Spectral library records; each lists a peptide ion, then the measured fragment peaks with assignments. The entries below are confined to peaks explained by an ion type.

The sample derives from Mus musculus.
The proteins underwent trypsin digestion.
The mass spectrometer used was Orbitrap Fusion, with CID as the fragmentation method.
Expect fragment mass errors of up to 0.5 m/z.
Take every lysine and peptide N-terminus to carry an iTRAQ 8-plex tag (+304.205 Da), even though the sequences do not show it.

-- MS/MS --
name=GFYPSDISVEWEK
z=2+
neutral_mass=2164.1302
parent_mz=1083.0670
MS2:
451.4|0.224 <y1>
481.3|0.200 <a2>
509.4|0.323 <b2>
644.4|0.272 <a3>
672.5|0.767 <b3>
766.5|0.256 <y3>
895.6|0.297 <y4>
971.6|0.910 <b6>
972.5|0.288 <b6 13C>
1064.6|0.297 <y6-NH3>
1194.7|0.497 <y7>
1195.7|0.340 <y7 13C>
1399.8|0.388 <b10>
1400.8|0.277 <b10 13C>
1493.8|1.000 <y10>
1494.8|0.696 <y10 13C>
1656.9|0.294 <y11>
1657.9|0.195 <y11 13C>
Estimated probability: 99%

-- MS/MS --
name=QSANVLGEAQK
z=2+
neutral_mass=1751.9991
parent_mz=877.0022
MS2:
650.5|0.119 <y3>
761.5|0.641 <y4-H2O>
762.5|1.000 <y4-NH3>
804.5|0.177 <b5>
836.5|0.143 <y5>
868.1|0.126 <precursor-H2O^2>
917.5|0.161 <b6>
949.6|0.145 <y6>
1103.6|0.135 <b8>
1302.7|0.135 <b10>
1320.9|0.202 <y10>
1321.8|0.095 <y10 13C>
Estimated probability: 99%

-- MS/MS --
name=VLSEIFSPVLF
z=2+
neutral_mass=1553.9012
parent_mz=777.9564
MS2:
279.3|0.141 <y2>
475.3|0.623 <y4>
562.4|0.665 <y5>
709.4|0.284 <y6>
733.5|0.163 <b4>
769.0|0.252 <precursor-H2O^2>
846.6|0.329 <b5>
993.6|0.687 <b6>
994.7|0.297 <b6 13C>
1063.7|0.148 <b7-NH3>
1080.7|1.000 <b7>
1081.7|0.500 <b7 13C>
1276.9|0.697 <b9>
1277.8|0.382 <b9 13C>
Estimated probability: 99%